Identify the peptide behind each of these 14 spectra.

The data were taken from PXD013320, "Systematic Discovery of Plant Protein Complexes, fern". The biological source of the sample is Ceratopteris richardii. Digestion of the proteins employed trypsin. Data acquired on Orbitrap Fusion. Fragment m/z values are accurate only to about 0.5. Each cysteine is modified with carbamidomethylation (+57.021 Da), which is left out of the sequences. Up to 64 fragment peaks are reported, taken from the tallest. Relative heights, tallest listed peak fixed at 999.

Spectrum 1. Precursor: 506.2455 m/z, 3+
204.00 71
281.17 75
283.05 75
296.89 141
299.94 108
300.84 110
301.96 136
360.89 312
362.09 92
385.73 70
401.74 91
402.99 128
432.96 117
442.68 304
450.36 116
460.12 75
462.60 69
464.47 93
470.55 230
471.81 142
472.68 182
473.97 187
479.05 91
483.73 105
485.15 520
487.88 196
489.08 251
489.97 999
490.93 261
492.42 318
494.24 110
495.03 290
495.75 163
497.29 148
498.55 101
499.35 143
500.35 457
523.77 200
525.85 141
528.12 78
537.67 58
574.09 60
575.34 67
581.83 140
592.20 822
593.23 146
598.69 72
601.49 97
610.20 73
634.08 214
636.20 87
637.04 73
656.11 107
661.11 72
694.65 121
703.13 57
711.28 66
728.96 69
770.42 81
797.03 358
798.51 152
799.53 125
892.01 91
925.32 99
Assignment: RAQDYYKPGSM(+15.99)GK (confidence 0.98)
Modified residues: oxidation on M11
Precursor error: +0.4 ppm
Cleavages seen: 6 of 12
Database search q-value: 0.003
Ion assignments:
204.00 y2
495.03 y5
592.20 y6
296.89 y6^2+
360.89 y7^2+
442.68 y8^2+
523.77 y9^2+
634.08 b5
797.03 b6
925.32 b7
574.09 y6-H2O
703.13 y7-NH3
500.35 precursor-H2O^3+
593.23 y6 isotope

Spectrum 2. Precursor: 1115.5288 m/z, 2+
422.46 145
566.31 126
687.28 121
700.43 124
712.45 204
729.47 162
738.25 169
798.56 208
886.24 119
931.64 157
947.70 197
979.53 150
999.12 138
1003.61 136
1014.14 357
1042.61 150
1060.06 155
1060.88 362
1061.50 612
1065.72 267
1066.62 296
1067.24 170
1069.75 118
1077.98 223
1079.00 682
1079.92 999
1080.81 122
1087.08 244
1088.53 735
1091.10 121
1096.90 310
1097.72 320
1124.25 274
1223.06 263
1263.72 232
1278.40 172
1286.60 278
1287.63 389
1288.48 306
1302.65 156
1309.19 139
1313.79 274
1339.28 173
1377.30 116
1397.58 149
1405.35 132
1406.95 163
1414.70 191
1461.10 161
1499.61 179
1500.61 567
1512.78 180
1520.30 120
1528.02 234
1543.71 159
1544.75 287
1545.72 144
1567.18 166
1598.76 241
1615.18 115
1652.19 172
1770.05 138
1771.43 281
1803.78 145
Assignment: TTEELIEQPSENQPMIQDK (confidence 0.90)
Modified residues: none
Precursor error: -1.8 ppm
Cleavages seen: 5 of 18
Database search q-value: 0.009
Ion assignments:
1286.60 y11
1414.70 y12
1543.71 y13
1770.05 y15
687.28 b6
1499.61 b13
1397.58 y12-NH3
798.56 b7-H2O

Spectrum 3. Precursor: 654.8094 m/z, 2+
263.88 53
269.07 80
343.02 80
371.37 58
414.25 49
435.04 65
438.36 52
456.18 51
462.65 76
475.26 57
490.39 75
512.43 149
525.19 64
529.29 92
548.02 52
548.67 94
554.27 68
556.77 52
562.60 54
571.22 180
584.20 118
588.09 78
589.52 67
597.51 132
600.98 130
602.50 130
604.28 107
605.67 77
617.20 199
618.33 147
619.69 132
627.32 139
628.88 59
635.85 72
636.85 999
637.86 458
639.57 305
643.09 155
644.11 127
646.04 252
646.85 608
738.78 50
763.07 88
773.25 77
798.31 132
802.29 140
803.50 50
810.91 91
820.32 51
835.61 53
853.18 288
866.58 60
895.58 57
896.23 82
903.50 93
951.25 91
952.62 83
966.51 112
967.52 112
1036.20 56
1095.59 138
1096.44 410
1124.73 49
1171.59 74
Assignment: NVEIDTM(+15.99)NTQK (confidence 0.99)
Modified residues: oxidation on M7
Precursor error: +1.2 ppm
Cleavages seen: 6 of 10
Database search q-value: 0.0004
Ion assignments:
490.39 y4
636.85 y5
853.18 y7
966.51 y8
1095.59 y9
343.02 b3
456.18 b4
571.22 b5
438.36 b4-H2O
554.27 b5-NH3
802.29 b7-NH3
646.04 precursor-H2O^2+
637.86 y5 isotope

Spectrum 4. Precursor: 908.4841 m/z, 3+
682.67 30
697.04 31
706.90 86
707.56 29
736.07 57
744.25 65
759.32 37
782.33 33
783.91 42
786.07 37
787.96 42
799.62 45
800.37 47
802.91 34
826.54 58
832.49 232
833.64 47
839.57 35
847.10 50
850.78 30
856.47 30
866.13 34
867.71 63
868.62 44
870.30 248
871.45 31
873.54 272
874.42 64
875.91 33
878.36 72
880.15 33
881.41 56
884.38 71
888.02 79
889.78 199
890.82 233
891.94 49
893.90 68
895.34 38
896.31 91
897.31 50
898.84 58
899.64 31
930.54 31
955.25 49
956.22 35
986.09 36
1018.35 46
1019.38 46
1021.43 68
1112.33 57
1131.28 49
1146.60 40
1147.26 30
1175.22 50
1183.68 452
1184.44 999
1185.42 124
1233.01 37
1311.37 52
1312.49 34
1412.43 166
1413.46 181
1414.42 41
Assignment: DIKPEVATEEAKPALIDVQEDTAIK (confidence 0.90)
Modified residues: none
Precursor error: +1.0 ppm
Cleavages seen: 8 of 24
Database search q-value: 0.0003
Ion assignments:
1018.35 y9
1131.28 y10
1412.43 y13
706.90 y13^2+
1021.43 y19^2+
1184.44 y22^2+
832.49 y23^3+
870.30 y24^3+
1112.33 b10
1311.37 b12
1312.49 b12 isotope
1413.46 y13 isotope

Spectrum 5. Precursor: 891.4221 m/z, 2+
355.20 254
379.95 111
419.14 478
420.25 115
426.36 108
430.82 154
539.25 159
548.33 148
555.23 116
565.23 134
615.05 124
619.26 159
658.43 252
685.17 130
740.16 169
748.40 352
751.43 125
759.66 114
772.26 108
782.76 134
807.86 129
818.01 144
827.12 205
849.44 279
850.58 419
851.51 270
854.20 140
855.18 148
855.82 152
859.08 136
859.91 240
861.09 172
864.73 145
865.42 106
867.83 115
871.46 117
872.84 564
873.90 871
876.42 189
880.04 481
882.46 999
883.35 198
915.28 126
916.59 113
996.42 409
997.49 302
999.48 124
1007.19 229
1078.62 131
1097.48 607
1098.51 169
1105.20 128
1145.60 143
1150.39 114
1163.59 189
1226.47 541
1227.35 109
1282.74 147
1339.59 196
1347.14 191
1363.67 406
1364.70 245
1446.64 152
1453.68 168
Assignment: QNSLLETFTEAEPM(+15.99)R (confidence 0.99)
Modified residues: oxidation on M14
Precursor error: -0.3 ppm
Cleavages seen: 9 of 14
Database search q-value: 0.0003
Ion assignments:
419.14 y3
548.33 y4
619.26 y5
748.40 y6
849.44 y7
996.42 y8
1097.48 y9
1226.47 y10
1339.59 y11
1163.59 b10
1363.67 b12
539.25 b5-NH3
1145.60 b10-H2O
882.46 precursor-H2O^2+
420.25 y3 isotope
997.49 y8 isotope
1098.51 y9 isotope
1227.35 y10 isotope
1364.70 b12 isotope

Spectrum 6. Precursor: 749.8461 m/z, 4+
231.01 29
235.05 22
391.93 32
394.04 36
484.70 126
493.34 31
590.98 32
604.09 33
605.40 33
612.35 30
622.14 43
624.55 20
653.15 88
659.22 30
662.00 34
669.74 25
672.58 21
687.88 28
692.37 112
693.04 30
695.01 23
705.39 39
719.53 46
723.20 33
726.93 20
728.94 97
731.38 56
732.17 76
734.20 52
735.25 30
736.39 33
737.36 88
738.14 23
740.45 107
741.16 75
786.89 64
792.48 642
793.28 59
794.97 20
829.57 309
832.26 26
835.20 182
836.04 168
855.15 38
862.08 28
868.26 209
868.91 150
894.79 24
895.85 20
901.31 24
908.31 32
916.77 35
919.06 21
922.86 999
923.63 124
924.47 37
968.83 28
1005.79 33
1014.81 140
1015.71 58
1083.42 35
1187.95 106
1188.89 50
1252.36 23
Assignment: TEYVEPLTQEQEHESLDIPDHTEEK (confidence 0.90)
Modified residues: none
Precursor error: -0.6 ppm
Cleavages seen: 6 of 24
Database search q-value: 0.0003
Ion assignments:
484.70 y8^2+
1083.42 y9
1187.95 y20^2+
792.48 y20^3+
922.86 y23^3+
231.01 b2
394.04 b3
493.34 b4
622.14 b5
1014.81 b17^2+
740.45 y6-H2O
829.57 y21-H2O^3+

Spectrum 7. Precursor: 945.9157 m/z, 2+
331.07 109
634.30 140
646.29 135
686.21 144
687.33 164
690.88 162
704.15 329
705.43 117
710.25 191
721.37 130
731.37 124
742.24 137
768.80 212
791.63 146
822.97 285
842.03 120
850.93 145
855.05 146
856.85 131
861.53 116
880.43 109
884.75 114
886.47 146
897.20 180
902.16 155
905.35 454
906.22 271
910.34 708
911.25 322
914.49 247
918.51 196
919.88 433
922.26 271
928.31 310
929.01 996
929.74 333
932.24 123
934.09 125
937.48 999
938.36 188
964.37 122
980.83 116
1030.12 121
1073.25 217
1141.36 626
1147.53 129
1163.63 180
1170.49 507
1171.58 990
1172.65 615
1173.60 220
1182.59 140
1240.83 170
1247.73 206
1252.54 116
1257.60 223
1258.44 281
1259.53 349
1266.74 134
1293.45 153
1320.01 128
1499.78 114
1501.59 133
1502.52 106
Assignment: QFDNESPYSIM(+15.99)FGPDK (confidence 0.90)
Modified residues: oxidation on M11
Precursor error: +1.4 ppm
Cleavages seen: 5 of 15
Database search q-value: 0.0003
Ion assignments:
710.25 y6
910.34 y8
1073.25 y9
1170.49 y10
1257.60 y11
634.30 b5
721.37 b6
704.15 b6-NH3
964.37 b8-NH3
911.25 y8 isotope

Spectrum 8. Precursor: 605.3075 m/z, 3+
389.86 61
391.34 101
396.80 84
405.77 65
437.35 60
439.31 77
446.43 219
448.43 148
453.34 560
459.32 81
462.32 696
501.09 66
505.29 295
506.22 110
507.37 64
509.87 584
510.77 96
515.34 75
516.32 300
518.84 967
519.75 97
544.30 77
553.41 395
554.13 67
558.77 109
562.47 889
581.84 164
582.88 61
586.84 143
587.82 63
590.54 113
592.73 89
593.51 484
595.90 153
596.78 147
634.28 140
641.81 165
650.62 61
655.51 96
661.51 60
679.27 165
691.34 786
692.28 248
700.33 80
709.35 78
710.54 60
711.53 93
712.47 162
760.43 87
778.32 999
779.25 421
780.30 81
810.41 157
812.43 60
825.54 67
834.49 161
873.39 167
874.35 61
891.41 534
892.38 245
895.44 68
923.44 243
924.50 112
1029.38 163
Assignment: TAAHEAQTLLSGENPFK (confidence 0.99)
Modified residues: none
Precursor error: +0.0 ppm
Cleavages seen: 9 of 16
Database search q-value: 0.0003
Ion assignments:
391.34 y3
505.29 y4
634.28 y5
691.34 y6
778.32 y7
389.86 y7^2+
891.41 y8
446.43 y8^2+
553.41 y10^2+
709.35 b7
810.41 b8
405.77 b8^2+
923.44 b9
462.32 b9^2+
518.84 b10^2+
562.47 b11^2+
655.51 b13^2+
712.47 b14^2+
834.49 b16^2+
873.39 y8-H2O
437.35 y8-H2O^2+
544.30 y10-H2O^2+
812.43 y15-H2O^2+
396.80 b8-H2O^2+
453.34 b9-H2O^2+
509.87 b10-H2O^2+
581.84 b12-H2O^2+
825.54 b16-H2O^2+
506.22 y4 isotope
779.25 y7 isotope
874.35 y8-H2O isotope
892.38 y8 isotope
924.50 b9 isotope

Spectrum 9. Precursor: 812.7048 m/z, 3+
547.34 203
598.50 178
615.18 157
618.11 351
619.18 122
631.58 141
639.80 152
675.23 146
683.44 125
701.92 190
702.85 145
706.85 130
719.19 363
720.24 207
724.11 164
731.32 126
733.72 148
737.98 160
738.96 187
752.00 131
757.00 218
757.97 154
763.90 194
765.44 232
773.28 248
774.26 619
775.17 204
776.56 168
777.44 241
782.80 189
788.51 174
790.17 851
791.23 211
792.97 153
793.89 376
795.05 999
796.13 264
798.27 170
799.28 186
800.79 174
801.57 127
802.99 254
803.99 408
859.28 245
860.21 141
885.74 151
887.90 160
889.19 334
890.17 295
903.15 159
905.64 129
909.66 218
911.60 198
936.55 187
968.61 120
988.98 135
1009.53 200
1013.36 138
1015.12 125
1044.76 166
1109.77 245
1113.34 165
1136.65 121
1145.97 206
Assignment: ENENQSADTSLDNEVATASEIAK (confidence 0.90)
Modified residues: none
Precursor error: -0.4 ppm
Cleavages seen: 6 of 22
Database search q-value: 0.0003
Ion assignments:
618.11 y6
719.19 y7
790.17 y8
889.19 y9
724.11 y14^2+
774.26 b14^2+
909.66 b17^2+
1109.77 b21^2+
615.18 b5 or y12-H2O^2+
988.98 b19^2+ or b9
619.18 y6 isotope
720.24 y7 isotope
791.23 y8 isotope

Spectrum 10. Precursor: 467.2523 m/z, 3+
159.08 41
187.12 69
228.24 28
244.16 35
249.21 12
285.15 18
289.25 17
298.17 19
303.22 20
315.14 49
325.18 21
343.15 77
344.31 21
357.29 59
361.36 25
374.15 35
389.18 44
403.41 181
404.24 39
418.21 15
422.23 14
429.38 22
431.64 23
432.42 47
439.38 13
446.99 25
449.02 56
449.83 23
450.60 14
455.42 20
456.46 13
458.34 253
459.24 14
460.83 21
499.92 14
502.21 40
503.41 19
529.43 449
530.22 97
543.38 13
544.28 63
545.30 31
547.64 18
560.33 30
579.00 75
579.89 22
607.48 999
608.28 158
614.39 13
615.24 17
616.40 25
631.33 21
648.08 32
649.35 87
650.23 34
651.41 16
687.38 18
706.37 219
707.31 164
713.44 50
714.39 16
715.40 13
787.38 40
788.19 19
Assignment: DAGVDTKPVLDAAK (confidence 0.99)
Modified residues: none
Precursor error: -0.3 ppm
Cleavages seen: 6 of 13
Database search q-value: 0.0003
Ion assignments:
616.40 y6
713.44 y7
357.29 y7^2+
529.43 y10^2+
579.00 y11^2+
607.48 y12^2+
187.12 b2
244.16 b3
343.15 b4
458.34 b5
687.38 b7
325.18 b4-H2O
159.08 a2
459.24 b5 isotope
714.39 y7 isotope

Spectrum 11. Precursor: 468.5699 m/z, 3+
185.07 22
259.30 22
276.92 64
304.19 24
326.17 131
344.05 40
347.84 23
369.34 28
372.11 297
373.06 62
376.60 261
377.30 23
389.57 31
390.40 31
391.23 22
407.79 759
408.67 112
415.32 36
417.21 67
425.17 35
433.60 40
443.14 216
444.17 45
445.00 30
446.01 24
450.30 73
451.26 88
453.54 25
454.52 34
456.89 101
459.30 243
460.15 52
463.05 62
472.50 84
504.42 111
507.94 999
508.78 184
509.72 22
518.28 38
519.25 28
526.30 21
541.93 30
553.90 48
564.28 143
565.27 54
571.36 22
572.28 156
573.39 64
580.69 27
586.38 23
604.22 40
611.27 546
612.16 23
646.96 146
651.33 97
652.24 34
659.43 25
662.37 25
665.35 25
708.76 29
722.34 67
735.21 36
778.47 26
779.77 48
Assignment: EFLAEYPHLER (confidence 0.99)
Modified residues: none
Precursor error: -0.2 ppm
Cleavages seen: 7 of 10
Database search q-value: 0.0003
Ion assignments:
304.19 y2
417.21 y3
651.33 y5
326.17 y5^2+
407.79 y6^2+
472.50 y7^2+
507.94 y8^2+
564.28 y9^2+
372.11 b3-H2O
443.14 b4-H2O
572.28 b5-H2O
373.06 b3-H2O isotope
444.17 b4-H2O isotope
573.39 b5-H2O isotope
652.24 y5 isotope

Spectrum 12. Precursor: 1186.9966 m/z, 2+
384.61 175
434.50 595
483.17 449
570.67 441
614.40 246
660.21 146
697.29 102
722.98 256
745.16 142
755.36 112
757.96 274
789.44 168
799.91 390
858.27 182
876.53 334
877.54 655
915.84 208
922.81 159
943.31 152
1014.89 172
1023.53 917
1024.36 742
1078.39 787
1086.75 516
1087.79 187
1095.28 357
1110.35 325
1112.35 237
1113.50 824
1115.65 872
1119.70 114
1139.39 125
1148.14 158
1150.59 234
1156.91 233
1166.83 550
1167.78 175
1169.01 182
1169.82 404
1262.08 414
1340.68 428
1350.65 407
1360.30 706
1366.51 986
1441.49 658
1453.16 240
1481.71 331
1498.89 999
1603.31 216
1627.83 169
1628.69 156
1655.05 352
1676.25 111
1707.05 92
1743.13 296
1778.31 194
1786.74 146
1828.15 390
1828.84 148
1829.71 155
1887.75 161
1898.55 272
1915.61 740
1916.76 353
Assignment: AEASEGSNEGTSDDFSSDEPTIK (confidence 0.99)
Modified residues: none
Precursor error: +0.5 ppm
Cleavages seen: 11 of 22
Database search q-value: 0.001
Ion assignments:
789.44 y7
876.53 y8
1023.53 y9
1340.68 y12
1441.49 y13
1498.89 y14
1627.83 y15
1828.84 y17
943.31 y18^2+
1350.65 b14
1786.74 b18
1915.61 b19
614.40 b7-H2O
858.27 b9-NH3
1887.75 a19
1024.36 y9 isotope
1628.69 y15 isotope
1829.71 y17 isotope
1916.76 b19 isotope

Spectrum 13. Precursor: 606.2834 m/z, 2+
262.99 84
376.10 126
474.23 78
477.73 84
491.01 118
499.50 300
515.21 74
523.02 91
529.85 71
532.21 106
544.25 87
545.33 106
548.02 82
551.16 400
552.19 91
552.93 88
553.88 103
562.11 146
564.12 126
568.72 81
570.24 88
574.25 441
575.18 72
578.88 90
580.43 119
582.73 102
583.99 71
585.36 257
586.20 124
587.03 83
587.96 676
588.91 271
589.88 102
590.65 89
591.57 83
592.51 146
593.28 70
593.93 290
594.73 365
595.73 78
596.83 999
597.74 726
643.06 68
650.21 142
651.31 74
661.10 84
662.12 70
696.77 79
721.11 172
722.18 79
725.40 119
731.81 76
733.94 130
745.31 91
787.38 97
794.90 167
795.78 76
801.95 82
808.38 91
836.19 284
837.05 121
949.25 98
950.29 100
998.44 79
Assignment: M(+15.99)DLDAVFEQK (confidence 0.99)
Modified residues: oxidation on M1
Precursor error: -1.4 ppm
Cleavages seen: 6 of 9
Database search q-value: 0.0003
Ion assignments:
551.16 y4
650.21 y5
836.19 y7
949.25 y8
262.99 b2
376.10 b3
491.01 b4
562.11 b5
661.10 b6
808.38 b7
643.06 b6-H2O
596.83 precursor-H2O^2+
552.19 y4 isotope
651.31 y5 isotope
837.05 y7 isotope

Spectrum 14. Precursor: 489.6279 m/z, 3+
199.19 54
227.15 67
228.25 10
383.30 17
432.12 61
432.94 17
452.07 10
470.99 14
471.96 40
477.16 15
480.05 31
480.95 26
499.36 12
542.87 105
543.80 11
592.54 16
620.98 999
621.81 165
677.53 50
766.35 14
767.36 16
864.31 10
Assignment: IIGVSVDAAGKPALR (confidence 0.90)
Modified residues: none
Precursor error: +0.1 ppm
Cleavages seen: 3 of 14
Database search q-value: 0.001
Ion assignments:
542.87 y11^2+
620.98 y13^2+
677.53 y14^2+
227.15 b2
199.19 a2